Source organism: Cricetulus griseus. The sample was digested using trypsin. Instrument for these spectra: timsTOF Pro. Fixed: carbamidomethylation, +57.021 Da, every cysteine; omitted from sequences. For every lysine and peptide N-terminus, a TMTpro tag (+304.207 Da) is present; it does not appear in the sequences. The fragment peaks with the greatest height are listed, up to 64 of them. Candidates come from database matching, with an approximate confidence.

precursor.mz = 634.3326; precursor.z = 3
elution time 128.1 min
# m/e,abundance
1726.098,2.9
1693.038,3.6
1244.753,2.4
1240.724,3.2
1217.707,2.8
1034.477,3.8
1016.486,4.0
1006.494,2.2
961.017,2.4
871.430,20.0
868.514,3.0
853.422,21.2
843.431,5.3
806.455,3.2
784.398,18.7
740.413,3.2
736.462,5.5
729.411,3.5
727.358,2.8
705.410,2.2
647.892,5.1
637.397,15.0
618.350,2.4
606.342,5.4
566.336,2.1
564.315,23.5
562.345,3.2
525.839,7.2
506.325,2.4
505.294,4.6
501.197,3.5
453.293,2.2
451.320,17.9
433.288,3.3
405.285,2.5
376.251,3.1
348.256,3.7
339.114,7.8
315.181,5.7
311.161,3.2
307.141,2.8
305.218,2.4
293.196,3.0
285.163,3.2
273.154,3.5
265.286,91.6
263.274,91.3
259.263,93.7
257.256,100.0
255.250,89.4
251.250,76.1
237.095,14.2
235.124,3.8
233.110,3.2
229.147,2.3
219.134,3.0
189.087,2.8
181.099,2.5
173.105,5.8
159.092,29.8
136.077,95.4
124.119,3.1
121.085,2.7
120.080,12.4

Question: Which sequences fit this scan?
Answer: AMGYGSYMVWK [confident, 99%]

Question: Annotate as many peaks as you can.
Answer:
* 136.077 = Y immonium
* 159.092 = W immonium
* 348.256 = a1
* 376.251 = b1
* 451.320 = y1
* 564.315 = b3
* 637.397 = y2
* 736.462 = y3
* 784.398 = b5
* 843.431 = a6
* 853.422 = b6-H2O
* 871.430 = b6
* 1016.486 = b7-H2O